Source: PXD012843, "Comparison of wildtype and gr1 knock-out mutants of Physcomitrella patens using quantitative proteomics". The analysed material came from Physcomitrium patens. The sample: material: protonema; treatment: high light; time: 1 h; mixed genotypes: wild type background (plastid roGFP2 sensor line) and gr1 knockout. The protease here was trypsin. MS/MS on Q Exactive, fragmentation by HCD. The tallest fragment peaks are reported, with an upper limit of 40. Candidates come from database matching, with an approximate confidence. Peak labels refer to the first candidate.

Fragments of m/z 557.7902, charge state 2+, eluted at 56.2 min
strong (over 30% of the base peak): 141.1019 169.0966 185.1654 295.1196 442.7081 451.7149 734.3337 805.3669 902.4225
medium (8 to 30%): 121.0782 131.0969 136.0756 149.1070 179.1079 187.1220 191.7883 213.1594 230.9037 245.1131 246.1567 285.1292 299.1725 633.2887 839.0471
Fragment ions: 246.16 y2 +AR | 633.29 y5 +EEE | 734.33 y6 +T | 805.37 y7 +A | 902.42 y8 +P | 451.71 y8^2 | 213.16 b2 +VL | 442.71 y8-H2O^2 | 185.17 a2 | 141.10 int. PA-CO | 169.10 int. PA
Match: VLPATEEEAR
ID confidence: secure, 99%
Modified residues: none; Molecular formula: C47H79N13O18; Calculated monoisotopic mass: 1113.5666 Da; Precursor error: -0.7 ppm; Order not shown by the fragments: V1-L2, A9-R10